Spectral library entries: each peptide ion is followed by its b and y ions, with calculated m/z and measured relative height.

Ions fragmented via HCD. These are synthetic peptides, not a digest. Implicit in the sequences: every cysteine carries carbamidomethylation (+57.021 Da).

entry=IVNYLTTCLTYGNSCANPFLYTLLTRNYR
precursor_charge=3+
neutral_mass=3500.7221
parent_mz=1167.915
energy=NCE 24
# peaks
pic 1080.536 intensité 100.00 y18(2+)
pic 1450.197 intensité 83.35 y24(2+)
pic 1212.592 intensité 80.57 y20(2+)
pic 490.266 intensité 69.43 b4
pic 327.203 intensité 66.65 b3
pic 1162.068 intensité 63.87 y19(2+)
pic 1349.149 intensité 44.43 y22(2+)
pic 1399.693 intensité 44.43 b12
pic 1269.134 intensité 41.67 y21(2+)
pic 603.350 intensité 33.33 b5
pic 213.160 intensité 30.57 b2
pic 600.330 intensité 30.57 y9(2+)
pic 778.933 intensité 27.78 y12(2+)
pic 1052.026 intensité 22.22 y17(2+)
pic 1506.739 intensité 19.45 y25(2+)
pic 704.398 intensité 16.66 b6
pic 995.004 intensité 16.66 y16(2+)
pic 835.954 intensité 13.89 y13(2+)
pic 518.799 intensité 11.11 y8(2+)
pic 656.872 intensité 11.11 y10(2+)
pic 411.733 intensité 8.33 y6(2+)
pic 468.275 intensité 8.33 y7(2+)
pic 871.473 intensité 8.33 y14(2+)
pic 965.476 intensité 8.33 b8
pic 1078.560 intensité 8.33 b9
pic 355.191 intensité 5.55 y5(2+)
pic 805.445 intensité 5.55 b7
pic 951.488 intensité 5.55 y15(2+)
pic 1179.608 intensité 5.55 b10
pic 1342.671 intensité 5.55 b11
pic 1645.292 intensité 5.55 y27(2+)
pic 175.119 intensité 2.78 y1
pic 730.406 intensité 2.78 y11(2+)

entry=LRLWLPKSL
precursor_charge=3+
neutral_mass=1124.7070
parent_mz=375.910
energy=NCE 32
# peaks
pic 569.356 intensité 100.00 b4
pic 444.282 intensité 64.99 y4
pic 270.192 intensité 34.01 b2
pic 383.277 intensité 30.00 b3
pic 347.229 intensité 26.00 y3
pic 222.644 intensité 14.00 y4(2+)
pic 285.182 intensité 11.00 b4(2+)
pic 682.440 intensité 5.00 b5
pic 132.102 intensité 4.00 y1
pic 219.134 intensité 4.00 y2
pic 557.366 intensité 3.00 y5
pic 341.724 intensité 1.00 b5(2+)
pic 497.813 intensité 1.00 b8(2+)

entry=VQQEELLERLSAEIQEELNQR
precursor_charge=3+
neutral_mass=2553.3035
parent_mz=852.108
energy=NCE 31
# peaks
pic 1164.095 intensité 100.00 y19(2+)
pic 228.134 intensité 51.27 b2
pic 1100.066 intensité 51.27 y18(2+)
pic 916.448 intensité 39.75 y7
pic 1035.545 intensité 38.45 y17(2+)
pic 788.390 intensité 37.18 y6
pic 971.024 intensité 32.06 y16(2+)
pic 914.482 intensité 25.63 y15(2+)
pic 659.347 intensité 24.35 y5
pic 1029.532 intensité 20.51 y8
pic 530.305 intensité 19.23 y4
pic 793.418 intensité 17.94 y13(2+)
pic 857.940 intensité 17.94 y14(2+)
pic 417.220 intensité 12.82 y3
pic 356.193 intensité 11.54 b3
pic 175.119 intensité 10.25 y1
pic 1158.575 intensité 8.97 y9
pic 1229.612 intensité 7.69 y10
pic 1525.786 intensité 7.69 b13
pic 1316.644 intensité 6.41 y11
pic 303.178 intensité 5.13 y2
pic 485.235 intensité 5.13 b4
pic 1429.728 intensité 5.13 y12
pic 563.299 intensité 3.85 b9(2+)
pic 614.278 intensité 3.85 b5
pic 1125.590 intensité 3.85 b9
pic 1228.125 intensité 3.85 y20(2+)
pic 727.362 intensité 2.56 b6
pic 763.396 intensité 2.56 b13(2+)
pic 1325.706 intensité 2.56 b11
pic 1396.743 intensité 2.56 b12
pic 1638.870 intensité 2.56 b14
pic 458.728 intensité 1.28 y7(2+)
pic 1126.574 intensité 1.28 b19(2+)

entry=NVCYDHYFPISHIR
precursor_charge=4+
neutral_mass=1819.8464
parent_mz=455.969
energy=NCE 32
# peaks
pic 512.294 intensité 100.00 y4
pic 722.431 intensité 58.01 y6
pic 361.719 intensité 39.99 y6(2+)
pic 625.378 intensité 23.00 y5
pic 425.262 intensité 20.00 y3
pic 288.203 intensité 13.00 y2
pic 869.499 intensité 12.00 y7
pic 175.119 intensité 10.00 y1
pic 256.651 intensité 9.00 y4(2+)
pic 213.135 intensité 8.00 y3(2+)
pic 435.253 intensité 8.00 y7(2+)
pic 483.242 intensité 8.00 y11(3+)
pic 214.119 intensité 7.00 b2
pic 536.586 intensité 7.00 y12(3+)
pic 390.545 intensité 6.00 y9(3+)
pic 1032.562 intensité 6.00 y8
pic 428.888 intensité 5.00 y10(3+)
pic 585.314 intensité 5.00 y9(2+)
pic 642.828 intensité 3.00 y10(2+)
pic 804.375 intensité 3.00 y12(2+)
pic 313.193 intensité 2.00 y5(2+)
pic 516.785 intensité 2.00 y8(2+)
pic 724.359 intensité 1.00 y11(2+)

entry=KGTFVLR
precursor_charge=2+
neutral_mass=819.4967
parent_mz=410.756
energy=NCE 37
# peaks
pic 692.409 intensité 100.00 y6
pic 175.119 intensité 39.99 y1
pic 635.388 intensité 22.00 y5
pic 534.340 intensité 18.99 y4
pic 387.271 intensité 14.00 y3
pic 288.203 intensité 10.00 y2
pic 186.124 intensité 5.00 b2
pic 287.171 intensité 2.00 b3

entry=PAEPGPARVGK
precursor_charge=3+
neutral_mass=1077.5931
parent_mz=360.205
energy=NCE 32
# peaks
pic 391.238 intensité 100.00 y8(2+)
pic 684.415 intensité 64.99 y7
pic 169.097 intensité 64.01 b2
pic 298.140 intensité 56.01 b3
pic 314.200 intensité 54.00 y6(2+)
pic 627.394 intensité 39.99 y6
pic 781.468 intensité 29.00 y8
pic 530.341 intensité 23.00 y5
pic 342.711 intensité 22.00 y7(2+)
pic 204.134 intensité 11.00 y2
pic 452.214 intensité 10.00 b5
pic 459.304 intensité 9.00 y4
pic 147.113 intensité 8.00 y1
pic 303.203 intensité 6.00 y3
pic 388.706 intensité 1.00 b8(2+)